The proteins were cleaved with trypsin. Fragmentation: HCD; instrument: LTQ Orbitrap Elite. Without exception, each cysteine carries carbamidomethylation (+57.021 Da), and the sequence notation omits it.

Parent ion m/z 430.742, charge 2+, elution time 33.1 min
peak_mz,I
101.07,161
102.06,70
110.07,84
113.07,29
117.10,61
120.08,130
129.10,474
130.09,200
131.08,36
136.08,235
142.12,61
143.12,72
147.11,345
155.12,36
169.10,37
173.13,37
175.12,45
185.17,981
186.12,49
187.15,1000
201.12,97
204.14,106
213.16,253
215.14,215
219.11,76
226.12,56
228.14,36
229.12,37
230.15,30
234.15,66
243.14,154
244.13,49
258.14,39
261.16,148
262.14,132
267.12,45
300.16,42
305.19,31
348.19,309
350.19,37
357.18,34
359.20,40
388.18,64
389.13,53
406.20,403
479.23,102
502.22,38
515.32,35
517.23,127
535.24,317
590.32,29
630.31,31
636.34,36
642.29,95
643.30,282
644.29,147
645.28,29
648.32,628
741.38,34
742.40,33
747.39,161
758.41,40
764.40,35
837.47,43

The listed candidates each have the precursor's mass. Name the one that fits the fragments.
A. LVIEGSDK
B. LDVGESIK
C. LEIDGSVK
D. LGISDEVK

(A)

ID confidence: almost certain
Annotation:
a2 185.17
y6 648.32
y1-H2O 129.10
y4 406.20
y1 147.11
y5 535.24
b2 213.16
internal-IE-CO 215.14
y1-NH3 130.09
y7 747.39
internal-IE 243.14
y2 262.14
y5-H2O 517.23
Imm-E 102.06
y4-H2O 388.18
internal-EGSD 389.13
y2-H2O 244.13
internal-IEG 300.16
y6-H2O 630.31